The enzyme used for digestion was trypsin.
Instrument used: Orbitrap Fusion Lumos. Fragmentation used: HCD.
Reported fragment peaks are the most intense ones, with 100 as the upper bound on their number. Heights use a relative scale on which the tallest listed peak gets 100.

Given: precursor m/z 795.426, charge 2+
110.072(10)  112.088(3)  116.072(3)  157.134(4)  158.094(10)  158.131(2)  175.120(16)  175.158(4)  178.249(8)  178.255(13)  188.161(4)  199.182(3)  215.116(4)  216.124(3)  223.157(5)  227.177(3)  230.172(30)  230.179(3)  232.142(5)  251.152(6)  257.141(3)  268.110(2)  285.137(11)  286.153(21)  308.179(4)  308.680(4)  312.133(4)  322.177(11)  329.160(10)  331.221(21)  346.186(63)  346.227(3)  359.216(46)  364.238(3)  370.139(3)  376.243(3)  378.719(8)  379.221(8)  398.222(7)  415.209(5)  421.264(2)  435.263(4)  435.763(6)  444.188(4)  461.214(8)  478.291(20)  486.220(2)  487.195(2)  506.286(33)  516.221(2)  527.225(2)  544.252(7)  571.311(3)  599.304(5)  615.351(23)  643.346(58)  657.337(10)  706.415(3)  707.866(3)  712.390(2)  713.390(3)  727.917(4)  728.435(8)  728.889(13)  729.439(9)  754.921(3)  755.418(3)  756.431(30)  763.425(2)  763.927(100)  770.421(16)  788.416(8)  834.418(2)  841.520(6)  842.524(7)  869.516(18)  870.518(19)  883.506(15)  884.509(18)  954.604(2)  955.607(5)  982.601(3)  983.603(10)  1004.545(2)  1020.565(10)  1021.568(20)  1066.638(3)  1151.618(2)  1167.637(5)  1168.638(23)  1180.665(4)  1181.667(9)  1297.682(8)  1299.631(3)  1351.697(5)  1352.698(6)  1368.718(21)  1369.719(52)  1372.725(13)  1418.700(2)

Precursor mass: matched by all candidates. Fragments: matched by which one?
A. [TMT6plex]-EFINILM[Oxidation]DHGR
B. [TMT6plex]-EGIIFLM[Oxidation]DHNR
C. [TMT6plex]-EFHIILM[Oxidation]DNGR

The answer is C, [TMT6plex]-EFHIILM[Oxidation]DNGR.

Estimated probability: 99%
Peak labels:
y1	175.120
y2	232.142
y3	346.186
y4	461.214
y7	834.418
b1	359.216
b2	506.286
b3	643.346
b4	756.431
b5	869.516
b5^2	435.263
b6	982.601
y1-NH3	158.094
y2-NH3	215.116
y3-NH3	329.160
y4-NH3	444.188
y5-CH4SO	544.252
y6-CH4SO	657.337
y7-CH4SO	770.421
y8-CH4SO	883.506
y9-CH4SO	1020.565
y10-CH4SO	1167.637
b8-CH4SO	1180.665
a1	331.221
a2	478.291
a3	615.351
a4	728.435
a5	841.520
a6	954.604
precursor-CH4SO^2	763.425
int(HII)	364.238
int(FHI)	398.222
imm H	110.072
imm R-NH3	112.088
whole tag	230.172
a5+i	842.524
b5+i	870.518